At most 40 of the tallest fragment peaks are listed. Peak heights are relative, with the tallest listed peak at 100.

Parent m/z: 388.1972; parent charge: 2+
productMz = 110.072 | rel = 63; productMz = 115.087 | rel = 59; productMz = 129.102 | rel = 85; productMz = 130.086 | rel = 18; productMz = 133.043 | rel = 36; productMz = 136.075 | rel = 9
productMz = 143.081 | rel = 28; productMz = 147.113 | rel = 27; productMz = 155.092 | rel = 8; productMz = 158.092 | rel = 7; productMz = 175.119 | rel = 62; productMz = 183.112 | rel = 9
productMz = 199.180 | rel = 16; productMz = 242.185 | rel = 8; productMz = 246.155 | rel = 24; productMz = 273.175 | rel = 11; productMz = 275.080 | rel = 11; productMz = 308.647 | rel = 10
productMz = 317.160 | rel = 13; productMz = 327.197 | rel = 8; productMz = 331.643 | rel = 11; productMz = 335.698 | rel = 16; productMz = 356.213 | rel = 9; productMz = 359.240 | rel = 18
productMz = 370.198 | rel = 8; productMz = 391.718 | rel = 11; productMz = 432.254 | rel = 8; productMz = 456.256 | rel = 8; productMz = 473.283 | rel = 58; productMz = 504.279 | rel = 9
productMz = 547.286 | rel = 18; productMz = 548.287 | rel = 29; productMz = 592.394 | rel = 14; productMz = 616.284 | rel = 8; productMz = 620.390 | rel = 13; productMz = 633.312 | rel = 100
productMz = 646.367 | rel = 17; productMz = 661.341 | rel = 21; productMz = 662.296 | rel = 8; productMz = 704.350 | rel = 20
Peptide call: AAC(+57.02)NLAR (prob. 99%)
Mods: carbamidomethylation on C3 | Precursor error: -1.0 ppm | Explained intensity: 50% | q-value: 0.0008 | Source protein: ATP-dependent 6-phosphofructokinase, platelet type (Pfkp, Q9WUA3) | Location: 109-115
Fragment matches: 115.087: a2, 133.043: imm C(cam), 143.081: b2, 158.092: y1-NH3, 175.119: y1, 246.155: y2, 275.080: int. C(+57.02)N, 308.647: y5-NH3++, 317.160: y5++, 359.240: y3, 456.256: y4-NH3, 473.283: y4, 616.284: y5-NH3, 633.312: y5, 704.350: y6

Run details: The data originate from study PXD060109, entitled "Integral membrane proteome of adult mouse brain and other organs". Biological source: Mus musculus. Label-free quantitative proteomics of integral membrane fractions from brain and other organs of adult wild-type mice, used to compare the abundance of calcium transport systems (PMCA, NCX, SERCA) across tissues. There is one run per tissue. Sample details: genotype: wild type; material: forebrain; extract: integral membrane fraction (carbonate-extracted); time: adult. Proteins were subjected to digestion with trypsin.